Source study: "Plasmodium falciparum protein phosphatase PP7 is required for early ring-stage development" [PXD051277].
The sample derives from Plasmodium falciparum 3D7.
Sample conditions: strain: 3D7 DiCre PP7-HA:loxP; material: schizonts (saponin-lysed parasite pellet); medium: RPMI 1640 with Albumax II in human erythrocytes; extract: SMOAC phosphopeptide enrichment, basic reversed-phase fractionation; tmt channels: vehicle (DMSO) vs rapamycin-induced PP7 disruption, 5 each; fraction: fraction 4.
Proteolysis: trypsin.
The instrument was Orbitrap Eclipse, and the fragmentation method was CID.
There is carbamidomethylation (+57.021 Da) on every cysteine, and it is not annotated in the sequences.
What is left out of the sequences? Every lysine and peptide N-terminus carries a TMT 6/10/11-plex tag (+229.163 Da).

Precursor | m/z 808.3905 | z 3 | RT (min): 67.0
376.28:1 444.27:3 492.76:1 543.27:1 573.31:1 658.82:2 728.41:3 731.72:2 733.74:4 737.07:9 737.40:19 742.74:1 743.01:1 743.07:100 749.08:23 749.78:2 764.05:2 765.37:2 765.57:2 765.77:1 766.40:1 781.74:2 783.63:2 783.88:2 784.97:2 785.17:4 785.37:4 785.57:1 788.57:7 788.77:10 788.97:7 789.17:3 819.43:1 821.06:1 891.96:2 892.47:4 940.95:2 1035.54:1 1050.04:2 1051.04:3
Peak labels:
| m/z | ion |
|---|---|
| 376.28 | y(1) |
| 444.27 | b(2) |
| 492.76 | y(5)^2 |
| 543.27 | y(2) |
| 573.31 | b(3) |
| 891.96 | b(13)-98^2 |
| 940.95 | b(13)^2 |
Ranking: {"VDEINMNNLS(ph)RRES(ph)K": "90%"}
Calculated mass: 2422.1483 Da; Matched intensity: 5%; Backbone bonds with an ion: 5 of 14; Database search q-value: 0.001; Residues whose order the peaks leave open: V1-D2, I4-S10, R11-E13